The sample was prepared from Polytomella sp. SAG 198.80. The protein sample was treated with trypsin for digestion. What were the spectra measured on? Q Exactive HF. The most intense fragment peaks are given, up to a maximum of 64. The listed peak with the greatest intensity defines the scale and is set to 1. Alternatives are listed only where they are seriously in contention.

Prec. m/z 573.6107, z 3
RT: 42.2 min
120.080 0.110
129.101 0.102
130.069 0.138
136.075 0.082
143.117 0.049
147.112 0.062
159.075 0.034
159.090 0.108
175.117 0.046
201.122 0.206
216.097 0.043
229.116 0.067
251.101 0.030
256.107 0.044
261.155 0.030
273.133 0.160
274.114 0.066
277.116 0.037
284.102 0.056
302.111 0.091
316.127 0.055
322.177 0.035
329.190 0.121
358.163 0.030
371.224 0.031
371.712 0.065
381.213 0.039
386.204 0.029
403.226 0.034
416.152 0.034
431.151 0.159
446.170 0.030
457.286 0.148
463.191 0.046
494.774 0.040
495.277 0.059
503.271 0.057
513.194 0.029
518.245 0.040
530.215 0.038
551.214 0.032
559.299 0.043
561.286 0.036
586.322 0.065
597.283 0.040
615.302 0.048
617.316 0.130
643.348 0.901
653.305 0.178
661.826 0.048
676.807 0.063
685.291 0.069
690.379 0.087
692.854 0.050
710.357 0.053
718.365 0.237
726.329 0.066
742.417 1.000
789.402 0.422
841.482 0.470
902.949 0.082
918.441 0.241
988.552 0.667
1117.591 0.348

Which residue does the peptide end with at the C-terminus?
Arginine, written R.

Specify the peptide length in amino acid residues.
Length: 14 residues.

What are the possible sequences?
NWDWEFVVGEKPGR [confident]

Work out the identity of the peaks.
120.080 = imm F; 159.090 = imm W; 175.117 = y1; 273.133 = a2; 277.116 = EF internal; 284.102 = b2-NH3; 302.111 = WD internal; 316.127 = WE internal; 322.177 = y6++; 329.190 = y3; 371.712 = y7++; 416.152 = b3; 431.151 = DWE internal; 457.286 = y4; 463.191 = WEF internal; 494.774 = y9++; 559.299 = y10++; 586.322 = y5; 643.348 = y6; 742.417 = y7; 841.482 = y8; 988.552 = y9; 1117.591 = y10